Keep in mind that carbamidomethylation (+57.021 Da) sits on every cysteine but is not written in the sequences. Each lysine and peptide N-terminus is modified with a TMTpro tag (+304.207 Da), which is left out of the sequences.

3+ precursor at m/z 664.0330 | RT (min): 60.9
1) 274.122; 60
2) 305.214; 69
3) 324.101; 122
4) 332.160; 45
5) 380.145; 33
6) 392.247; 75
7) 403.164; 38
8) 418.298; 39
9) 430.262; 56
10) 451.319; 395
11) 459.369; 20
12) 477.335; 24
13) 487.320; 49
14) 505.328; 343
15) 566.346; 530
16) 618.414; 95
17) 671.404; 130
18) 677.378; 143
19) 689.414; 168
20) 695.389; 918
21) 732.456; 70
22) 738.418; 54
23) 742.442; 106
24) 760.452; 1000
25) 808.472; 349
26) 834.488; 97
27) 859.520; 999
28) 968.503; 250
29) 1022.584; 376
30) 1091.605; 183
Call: SLPSAVYCIEDK (99%)
Mass error: +1.7 ppm
Intensity explained: 91%
Backbone bonds with an ion: 10 of 11
From protein: U4/U6.U5 tri-snRNP-associated protein 1 (SART1, O43290)
Residues whose order the peaks leave open: P3-S4
Assigned peaks: 274.122 [internal CI], 305.214 [whole tag], 324.101 [internal YC], 392.247 [b1], 403.164 [internal CIE], 451.319 [y1], 477.335 [a2], 487.320 [b2-H2O], 505.328 [b2], 566.346 [y2], 671.404 [b4-H2O], 677.378 [y3-H2O], 689.414 [b4], 695.389 [y3], 732.456 [a5], 742.442 [b5-H2O], 760.452 [b5], 808.472 [y4], 859.520 [b6], 968.503 [y5], 1022.584 [b7]

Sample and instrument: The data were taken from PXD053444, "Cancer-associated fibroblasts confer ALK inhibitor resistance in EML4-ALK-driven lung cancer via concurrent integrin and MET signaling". Species: Homo sapiens. Sample details: run type: fraction series; extract: whole proteome (no phospho-enrichment); tmt channels: vehicle (DMSO) or ALK inhibitor (AL1), monoculture or coculture with fibroblasts, 4 replicates each; fraction: 16. Proteins were subjected to digestion with trypsin. Instrument | Q Exactive.